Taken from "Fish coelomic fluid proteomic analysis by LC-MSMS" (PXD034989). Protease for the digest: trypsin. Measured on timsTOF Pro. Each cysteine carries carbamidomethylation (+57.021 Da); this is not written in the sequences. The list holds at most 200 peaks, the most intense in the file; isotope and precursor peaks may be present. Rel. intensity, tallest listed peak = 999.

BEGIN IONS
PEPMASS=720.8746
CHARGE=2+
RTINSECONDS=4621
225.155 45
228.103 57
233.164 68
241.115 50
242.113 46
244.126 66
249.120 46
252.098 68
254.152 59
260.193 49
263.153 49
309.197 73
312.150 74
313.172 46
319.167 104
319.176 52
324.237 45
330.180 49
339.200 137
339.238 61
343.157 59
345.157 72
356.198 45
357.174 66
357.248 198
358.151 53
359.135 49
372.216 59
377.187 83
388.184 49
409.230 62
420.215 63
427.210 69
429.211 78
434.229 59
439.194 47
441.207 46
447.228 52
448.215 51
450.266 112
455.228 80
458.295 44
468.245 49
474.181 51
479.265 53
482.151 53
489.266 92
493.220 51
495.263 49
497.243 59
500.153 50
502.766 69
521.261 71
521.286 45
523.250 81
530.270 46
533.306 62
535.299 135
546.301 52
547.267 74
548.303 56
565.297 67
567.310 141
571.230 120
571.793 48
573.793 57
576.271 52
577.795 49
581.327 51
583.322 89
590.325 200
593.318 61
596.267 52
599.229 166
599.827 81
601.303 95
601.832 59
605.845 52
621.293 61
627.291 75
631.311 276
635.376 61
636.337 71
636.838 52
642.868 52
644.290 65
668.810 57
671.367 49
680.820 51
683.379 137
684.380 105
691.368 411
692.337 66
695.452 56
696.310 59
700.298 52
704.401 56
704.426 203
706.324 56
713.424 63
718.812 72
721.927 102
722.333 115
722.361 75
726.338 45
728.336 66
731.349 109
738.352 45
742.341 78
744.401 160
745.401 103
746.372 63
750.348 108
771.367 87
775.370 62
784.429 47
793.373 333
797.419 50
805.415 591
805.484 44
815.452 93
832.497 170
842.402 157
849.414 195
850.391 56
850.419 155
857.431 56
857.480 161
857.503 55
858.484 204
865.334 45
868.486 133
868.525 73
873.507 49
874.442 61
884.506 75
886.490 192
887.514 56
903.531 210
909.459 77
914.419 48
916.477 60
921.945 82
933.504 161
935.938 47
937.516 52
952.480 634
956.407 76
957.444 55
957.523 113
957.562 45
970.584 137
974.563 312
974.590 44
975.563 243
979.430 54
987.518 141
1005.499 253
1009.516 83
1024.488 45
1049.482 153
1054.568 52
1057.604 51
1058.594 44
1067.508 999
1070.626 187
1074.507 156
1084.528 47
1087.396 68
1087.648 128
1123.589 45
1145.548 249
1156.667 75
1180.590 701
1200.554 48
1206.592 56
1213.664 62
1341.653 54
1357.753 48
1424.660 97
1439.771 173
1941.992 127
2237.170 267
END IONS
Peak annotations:
mz,ion
233.16,a2
319.17,y3
420.22,y4
489.27,b4
533.31,y5
590.33,y6
636.34,b5
691.37,y7
805.42,y8
952.48,y9
1049.48,y10-H2O
1067.51,y10
1180.59,y11
Ranking:
1. FIIDFNTGLTSGR (prob. 99%)
Modifications: none
Chemical formula: C65H101N17O20
Intensity explained: 22%
Cleavages seen: 9 of 12
Measured neutral mass: 1439.735 Da